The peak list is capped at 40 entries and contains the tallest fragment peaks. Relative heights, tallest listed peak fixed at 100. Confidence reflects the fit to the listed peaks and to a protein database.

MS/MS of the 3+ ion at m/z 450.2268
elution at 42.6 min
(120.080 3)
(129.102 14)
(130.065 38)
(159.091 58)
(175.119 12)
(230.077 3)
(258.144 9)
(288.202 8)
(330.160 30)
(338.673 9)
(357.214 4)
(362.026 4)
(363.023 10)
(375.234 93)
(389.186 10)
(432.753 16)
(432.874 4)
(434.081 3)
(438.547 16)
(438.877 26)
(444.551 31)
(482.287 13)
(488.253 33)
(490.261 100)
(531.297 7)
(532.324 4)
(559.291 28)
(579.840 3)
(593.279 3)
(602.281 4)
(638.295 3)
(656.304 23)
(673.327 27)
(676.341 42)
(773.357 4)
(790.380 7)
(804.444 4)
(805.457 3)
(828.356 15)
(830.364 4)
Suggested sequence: KEMVANWDSLR
Assignment confidence: secure
Lower-ranked matches: nothing close
Protein: Leucine--tRNA ligase, cytoplasmic (LARS1, Q9P2J5); Protein positions: 775-785; Measured neutral mass: 1347.659 Da
Annotation: y4 = 490.261, y3 = 375.234, W immonium = 159.091, y5 = 676.341, b4 = 488.253, parent-NH3+++ = 444.551, y5-NH3++ = 330.160, b5 = 559.291, b6 = 673.327, b6-NH3 = 656.304, y1 = 175.119, b3 = 389.186, y5++ = 338.673, b2 = 258.144, y2 = 288.202, y6 = 790.380, a5 = 531.297, y6-NH3 = 773.357, y10-NH3++ = 602.281

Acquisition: The sample derives from Homo sapiens. Peptides were fragmented with HCD.